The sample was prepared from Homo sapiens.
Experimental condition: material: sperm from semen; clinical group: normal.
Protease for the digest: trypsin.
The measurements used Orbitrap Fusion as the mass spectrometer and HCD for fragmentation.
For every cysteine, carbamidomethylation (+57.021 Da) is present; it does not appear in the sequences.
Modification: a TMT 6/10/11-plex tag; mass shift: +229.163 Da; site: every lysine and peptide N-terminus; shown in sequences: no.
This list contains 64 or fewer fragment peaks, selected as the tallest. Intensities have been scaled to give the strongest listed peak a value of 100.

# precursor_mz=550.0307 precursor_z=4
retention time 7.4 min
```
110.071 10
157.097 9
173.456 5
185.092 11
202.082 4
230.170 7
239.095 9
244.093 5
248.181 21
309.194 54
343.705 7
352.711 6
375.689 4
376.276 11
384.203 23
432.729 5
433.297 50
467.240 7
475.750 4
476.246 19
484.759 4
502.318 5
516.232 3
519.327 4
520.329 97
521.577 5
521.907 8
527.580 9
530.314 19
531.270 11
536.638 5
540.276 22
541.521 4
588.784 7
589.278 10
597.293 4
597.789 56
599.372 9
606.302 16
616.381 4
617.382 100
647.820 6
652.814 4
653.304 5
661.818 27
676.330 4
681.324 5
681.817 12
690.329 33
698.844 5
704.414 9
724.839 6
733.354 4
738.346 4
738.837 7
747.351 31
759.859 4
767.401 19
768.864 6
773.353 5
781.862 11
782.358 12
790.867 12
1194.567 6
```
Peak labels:
y1 +K: 376.276
y2 +G: 433.297
y3 +S: 520.329
y4 +P: 617.382
y4^2+: 309.194
y5 +S: 704.414
y5^2+: 352.711
b5: 767.401
b5^2+: 384.203
b6^2+ +P: 432.729
b7^2+ +S: 476.246
b8^2+ +Q: 540.276
b9 +D: 1194.567
b9^2+: 597.789
b10^2+ +Q: 661.818
b11^2+ +G: 690.329
b12^2+ +N: 747.351
b13^2+ +S: 790.867
y3-H2O: 502.318
y4-H2O: 599.372
y5-H2O^2+: 343.705
b5-NH3^2+: 375.689
b7-H2O^2+: 467.240
b8-H2O^2+: 531.270
b9-H2O^2+: 588.784
b9-NH3^2+: 589.278
b10-H2O^2+: 652.814
b10-NH3^2+: 653.304
b11-H2O^2+: 681.324
b11-NH3^2+: 681.817
b12-H2O^2+: 738.346
b12-NH3^2+: 738.837
b13-H2O^2+: 781.862
b13-NH3^2+: 782.358
internal PS-CO: 157.097
internal PS: 185.092
internal NS: 202.082
internal QD: 244.093
imm. H: 110.071
tag ion: 230.170
Top hit: HGTQNPSQDQGNSPSGK
ID confidence: 0.99
Mods: only the fixed ones; Theoretical neutral mass: 2196.0925 Da; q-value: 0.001; Taxon: Homo sapiens; Observed mass: 2196.094 Da; Cleavage: one end was not made by the enzyme; Order taken from the database: H1-N5